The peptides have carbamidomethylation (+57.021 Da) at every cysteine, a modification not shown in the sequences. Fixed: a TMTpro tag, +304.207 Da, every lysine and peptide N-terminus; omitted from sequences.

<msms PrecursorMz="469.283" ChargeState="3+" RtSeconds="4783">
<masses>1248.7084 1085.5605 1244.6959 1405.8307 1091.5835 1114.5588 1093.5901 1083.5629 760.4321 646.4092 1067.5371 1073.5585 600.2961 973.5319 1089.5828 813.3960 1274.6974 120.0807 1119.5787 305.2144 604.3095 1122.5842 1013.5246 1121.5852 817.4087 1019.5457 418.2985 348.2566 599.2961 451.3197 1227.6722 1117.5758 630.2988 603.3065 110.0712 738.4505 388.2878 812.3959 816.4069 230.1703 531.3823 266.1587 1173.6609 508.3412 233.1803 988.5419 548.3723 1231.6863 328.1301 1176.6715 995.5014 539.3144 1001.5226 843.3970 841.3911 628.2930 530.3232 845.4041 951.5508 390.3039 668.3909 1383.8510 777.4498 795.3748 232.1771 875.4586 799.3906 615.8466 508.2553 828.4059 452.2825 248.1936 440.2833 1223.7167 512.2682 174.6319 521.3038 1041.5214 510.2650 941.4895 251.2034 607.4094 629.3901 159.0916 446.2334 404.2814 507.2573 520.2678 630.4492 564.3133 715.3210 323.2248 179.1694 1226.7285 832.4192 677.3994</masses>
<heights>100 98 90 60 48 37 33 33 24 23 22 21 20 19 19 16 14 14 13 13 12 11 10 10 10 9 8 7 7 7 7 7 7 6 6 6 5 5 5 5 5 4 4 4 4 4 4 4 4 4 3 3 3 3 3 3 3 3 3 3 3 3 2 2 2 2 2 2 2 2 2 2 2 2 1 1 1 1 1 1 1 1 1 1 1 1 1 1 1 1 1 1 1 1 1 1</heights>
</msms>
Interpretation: LLDMVGK plus a sodium ion in place of a proton (+21.982 Da), site not determined [0.40]
Fragment ions:
1405.8307	precursor
305.2144	intact tag
418.2985	b1
451.3197	y1
738.4505	y4
531.3823	b2
508.3412	y2
988.5419	y6
390.3039	a1
668.3909	b3
875.4586	y5
607.4094	y3

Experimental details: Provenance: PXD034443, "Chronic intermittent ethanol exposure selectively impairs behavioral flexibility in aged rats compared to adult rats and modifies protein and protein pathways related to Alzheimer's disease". Sample source (organism): Rattus norvegicus. Sample details: material: hippocampus; time: aged (70 weeks old at start); tmt mix: ethanol gavage and water gavage rats; fraction: 5. Protease for the digest: trypsin. For these measurements the instrument was Q Exactive HF.